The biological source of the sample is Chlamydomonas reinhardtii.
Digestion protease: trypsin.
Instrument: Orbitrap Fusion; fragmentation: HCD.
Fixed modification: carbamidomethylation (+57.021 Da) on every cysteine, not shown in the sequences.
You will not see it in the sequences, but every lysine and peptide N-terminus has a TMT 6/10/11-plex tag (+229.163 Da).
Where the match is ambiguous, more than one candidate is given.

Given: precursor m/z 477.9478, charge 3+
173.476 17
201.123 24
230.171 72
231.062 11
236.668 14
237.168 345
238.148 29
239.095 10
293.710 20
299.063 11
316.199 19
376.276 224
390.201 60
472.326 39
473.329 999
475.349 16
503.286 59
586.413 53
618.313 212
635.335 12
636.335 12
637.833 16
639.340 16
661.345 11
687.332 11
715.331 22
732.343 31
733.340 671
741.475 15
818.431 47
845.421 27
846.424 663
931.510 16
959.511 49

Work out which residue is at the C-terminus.
Lysine [K].

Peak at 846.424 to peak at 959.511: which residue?
Gap 113.087: leucine or isoleucine (L/I), residue mass 113.084.

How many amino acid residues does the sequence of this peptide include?
The peptide is 8 residues long.

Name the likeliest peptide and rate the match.
CIDN(+0.98)LLPK
Confidence in the match: 99%

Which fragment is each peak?
473.329: y2; 733.340: b4; 846.424: b5; 237.168: y2++; 376.276: y1; 618.313: b3; 230.171: intact tag; 390.201: b1; 503.286: b2; 586.413: y3; 959.511: b6; 818.431: a5; 715.331: b4-H2O; 293.710: y3++; 931.510: a6; 231.062: internal DN(+0.98)

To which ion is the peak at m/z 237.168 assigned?
Identity of m/z 237.168: y2++ - the last 2 residues (PK), charge 2+.

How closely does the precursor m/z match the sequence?
The calculated value is m/z 477.9476, and the resulting error is +0.5 ppm.